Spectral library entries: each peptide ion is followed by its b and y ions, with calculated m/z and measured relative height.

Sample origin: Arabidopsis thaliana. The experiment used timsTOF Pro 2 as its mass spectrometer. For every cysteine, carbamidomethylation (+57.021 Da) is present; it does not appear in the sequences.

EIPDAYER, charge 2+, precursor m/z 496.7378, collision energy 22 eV
304.162 606 y2
467.225 999 y3
538.262 137 y4
653.289 898 y5
750.342 392 y6

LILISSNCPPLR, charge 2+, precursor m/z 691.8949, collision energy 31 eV
340.259 774 b3
453.344 725 b4
482.309 677 y4
540.376 580 b5
843.414 749 y7
930.446 999 y8
1043.530 701 y9
1156.614 564 y10

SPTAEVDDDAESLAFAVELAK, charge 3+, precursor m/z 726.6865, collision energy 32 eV
357.177 784 b4
460.277 389 y4
585.288 708 b6
630.382 541 y6
700.315 305 b7
777.451 437 y7
848.488 999 y8
961.572 250 y9
1048.604 513 y10
1130.448 430 b11
1217.480 451 b12

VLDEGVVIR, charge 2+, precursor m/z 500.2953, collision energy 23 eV
387.271 521 y3
543.361 324 y5
672.404 478 y6
712.388 441 b7
787.431 999 y7
900.515 473 y8